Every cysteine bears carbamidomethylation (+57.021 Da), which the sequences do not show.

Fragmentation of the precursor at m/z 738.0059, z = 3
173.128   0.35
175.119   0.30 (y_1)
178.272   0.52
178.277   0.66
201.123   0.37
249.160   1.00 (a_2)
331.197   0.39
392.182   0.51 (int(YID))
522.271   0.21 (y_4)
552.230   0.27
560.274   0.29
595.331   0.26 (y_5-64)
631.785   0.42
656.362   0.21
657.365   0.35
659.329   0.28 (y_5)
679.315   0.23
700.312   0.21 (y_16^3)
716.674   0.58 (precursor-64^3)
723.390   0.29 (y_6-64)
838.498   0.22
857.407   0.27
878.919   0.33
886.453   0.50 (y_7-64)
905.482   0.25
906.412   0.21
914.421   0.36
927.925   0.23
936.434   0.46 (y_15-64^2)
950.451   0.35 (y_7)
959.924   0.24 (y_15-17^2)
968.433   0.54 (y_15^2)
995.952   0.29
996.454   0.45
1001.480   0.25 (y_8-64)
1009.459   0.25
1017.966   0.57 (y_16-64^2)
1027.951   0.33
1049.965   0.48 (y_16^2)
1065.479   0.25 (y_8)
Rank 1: IYDLNTIYIDYQHLSM(+15.99)R with a calcium ion in place of two protons (+37.947 Da); the site is not settled (40%)
Precursor neutral mass: 2210.996 Da

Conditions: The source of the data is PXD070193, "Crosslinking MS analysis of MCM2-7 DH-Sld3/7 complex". The specimen is from Saccharomyces cerevisiae. Crosslinking mass spectrometry was used to check the 3D organisation of the phosphorylated MCM2-7 double hexamer bound to Sld3-Sld7, especially the flexible Sld3/7 regions, in support of cryo-EM models. A single BS3-crosslinked preparation was digested and fractionated by size exclusion chromatography, and each fraction was analysed by LC-MS/MS, with some fractions injected twice. The sample: run type: fraction series; material: purified MCM2-7 double hexamer-Sld3/Sld7 protein complex; treatment: BS3 crosslinking; dose: 5 mM BS3; extract: tryptic peptides, size exclusion enriched crosslinked peptides; fraction: SEC fraction 10. Protein cleavage by trypsin. The experiment used Orbitrap Fusion Lumos as its mass spectrometer.